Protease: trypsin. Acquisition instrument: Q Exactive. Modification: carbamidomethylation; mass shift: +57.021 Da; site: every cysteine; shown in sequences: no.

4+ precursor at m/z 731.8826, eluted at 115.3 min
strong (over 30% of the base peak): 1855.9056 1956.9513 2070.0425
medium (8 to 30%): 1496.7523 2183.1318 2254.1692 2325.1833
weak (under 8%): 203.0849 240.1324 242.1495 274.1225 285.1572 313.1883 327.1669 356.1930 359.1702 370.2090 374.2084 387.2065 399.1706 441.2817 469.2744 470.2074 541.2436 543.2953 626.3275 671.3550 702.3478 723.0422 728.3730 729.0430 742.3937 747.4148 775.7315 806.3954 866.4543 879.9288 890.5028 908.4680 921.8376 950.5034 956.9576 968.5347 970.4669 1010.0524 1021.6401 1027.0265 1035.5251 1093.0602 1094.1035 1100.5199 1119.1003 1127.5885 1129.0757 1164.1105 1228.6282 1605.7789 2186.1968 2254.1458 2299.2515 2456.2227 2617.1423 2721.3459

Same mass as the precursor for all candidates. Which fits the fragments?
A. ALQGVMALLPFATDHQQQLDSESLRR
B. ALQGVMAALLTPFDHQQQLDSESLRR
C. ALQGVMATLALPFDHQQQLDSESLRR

Option B, ALQGVMAALLTPFDHQQQLDSESLRR.

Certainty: 0.99
Peak identities: {"203.0849": "MA internal", "242.1495": "LQ internal", "274.1225": "MAA internal", "285.1572": "QGV internal", "313.1883": "b3", "370.2090": "b4", "374.2084": "y6^2", "387.2065": "MAAL internal", "441.2817": "a5", "469.2744": "b5", "543.2953": "y9-H2O^2", "671.3550": "b7", "728.3730": "y18^3", "742.3937": "b8", "747.4148": "y6", "775.7315": "y20^3", "806.3954": "y13^2", "879.9288": "y14^2", "970.4669": "y16-NH3^2", "1027.0265": "y17-NH3^2", "1035.5251": "y17^2", "1127.5885": "y19^2", "1228.6282": "y21^2", "1496.7523": "y12", "1855.9056": "y15", "1956.9513": "y16", "2070.0425": "y17", "2183.1318": "y18", "2254.1458": "y19", "2325.1833": "y20", "2456.2227": "y21"}